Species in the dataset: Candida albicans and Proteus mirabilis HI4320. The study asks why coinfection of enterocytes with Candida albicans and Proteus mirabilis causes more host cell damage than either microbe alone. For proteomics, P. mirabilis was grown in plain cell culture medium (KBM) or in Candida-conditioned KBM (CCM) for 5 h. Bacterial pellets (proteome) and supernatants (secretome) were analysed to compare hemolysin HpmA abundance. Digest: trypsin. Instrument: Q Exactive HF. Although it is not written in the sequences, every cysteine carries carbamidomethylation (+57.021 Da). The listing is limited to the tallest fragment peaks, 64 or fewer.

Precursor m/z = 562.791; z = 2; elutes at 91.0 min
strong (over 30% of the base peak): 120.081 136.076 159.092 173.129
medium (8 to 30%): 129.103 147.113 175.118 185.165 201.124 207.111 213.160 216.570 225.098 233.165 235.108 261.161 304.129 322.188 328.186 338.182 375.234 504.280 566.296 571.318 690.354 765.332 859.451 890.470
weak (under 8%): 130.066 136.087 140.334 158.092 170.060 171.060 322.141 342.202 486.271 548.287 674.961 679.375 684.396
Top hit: YASLWELSR [confident, 99%]
Chemical formula: C52H77N13O15 | Calculated monoisotopic mass: 1123.5662 Da | Explained intensity: 55% | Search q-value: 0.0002 | From protein: Lipopolysaccharide core biosynthesis glycosyl transferase (waaE, B4F0X8) | Protein positions: 244-252 | Organism: Proteus mirabilis | Measured neutral mass: 1123.567 Da | Residues the ladder does not order: Y1-A2, L7-S8
Assigned peaks:
  136.08 immonium Y
  159.09 immonium W
  173.13 internal-SL-CO
  175.12 y(1)
  207.11 a(2)
  890.47 y(7)
  690.35 y(5)
  235.11 b(2)
  304.13 b(3)-H2O
  504.28 y(4)
  375.23 y(3)
  201.12 internal-SL
  486.27 y(4)-H2O
  322.14 b(3)
  158.09 y(1)-NH3